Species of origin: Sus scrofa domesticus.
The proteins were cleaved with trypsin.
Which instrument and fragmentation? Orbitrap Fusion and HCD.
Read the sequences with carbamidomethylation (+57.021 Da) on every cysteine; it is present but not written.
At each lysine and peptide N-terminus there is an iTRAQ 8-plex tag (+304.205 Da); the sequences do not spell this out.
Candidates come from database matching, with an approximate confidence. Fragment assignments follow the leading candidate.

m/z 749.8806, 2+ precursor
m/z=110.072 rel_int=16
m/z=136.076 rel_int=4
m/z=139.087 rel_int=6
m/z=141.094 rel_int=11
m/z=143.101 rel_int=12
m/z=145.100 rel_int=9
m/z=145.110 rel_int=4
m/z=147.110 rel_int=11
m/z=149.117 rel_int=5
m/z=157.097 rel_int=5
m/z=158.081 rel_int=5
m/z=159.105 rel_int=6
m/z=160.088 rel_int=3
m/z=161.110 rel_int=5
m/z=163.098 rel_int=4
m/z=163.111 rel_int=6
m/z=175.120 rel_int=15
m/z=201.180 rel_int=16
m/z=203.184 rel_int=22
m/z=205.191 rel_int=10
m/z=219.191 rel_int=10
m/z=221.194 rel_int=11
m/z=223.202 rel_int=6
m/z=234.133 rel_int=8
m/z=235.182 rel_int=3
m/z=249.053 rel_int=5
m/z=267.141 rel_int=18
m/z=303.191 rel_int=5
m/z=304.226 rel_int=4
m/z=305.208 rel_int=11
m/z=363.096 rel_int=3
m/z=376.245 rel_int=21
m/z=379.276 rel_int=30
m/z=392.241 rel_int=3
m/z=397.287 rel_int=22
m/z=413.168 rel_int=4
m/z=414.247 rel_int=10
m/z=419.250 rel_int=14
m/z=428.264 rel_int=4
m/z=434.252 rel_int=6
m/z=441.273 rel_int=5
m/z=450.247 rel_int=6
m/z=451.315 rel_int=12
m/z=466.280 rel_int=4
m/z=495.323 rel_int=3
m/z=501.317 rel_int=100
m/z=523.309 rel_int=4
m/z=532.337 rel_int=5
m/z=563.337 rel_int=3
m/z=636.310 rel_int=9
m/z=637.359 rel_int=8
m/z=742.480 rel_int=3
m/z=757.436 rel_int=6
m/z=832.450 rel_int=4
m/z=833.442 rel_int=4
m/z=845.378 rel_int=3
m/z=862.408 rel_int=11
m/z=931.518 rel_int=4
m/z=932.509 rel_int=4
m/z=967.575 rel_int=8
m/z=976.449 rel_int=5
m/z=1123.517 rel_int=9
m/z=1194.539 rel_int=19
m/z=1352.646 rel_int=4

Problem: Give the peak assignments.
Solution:
| m/z | ion |
|---|---|
| 175.120 | y1 |
| 376.245 | b1 |
| 450.247 | y3 |
| 495.323 | a2 |
| 523.309 | b2 |
| 636.310 | y5 |
| 637.359 | b3 |
| 845.378 | y7-NH3 |
| 862.408 | y7 |
| 976.449 | y8 |
| 1123.517 | y9 |

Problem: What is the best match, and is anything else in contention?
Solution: AFNPEGEFQR
P(correct): 99%

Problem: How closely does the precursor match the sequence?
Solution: Referenced to the computed m/z of 749.8832, the error is -3.5 ppm.

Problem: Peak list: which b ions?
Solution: b1, b2 and b3.

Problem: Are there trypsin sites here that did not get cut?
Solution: Zero.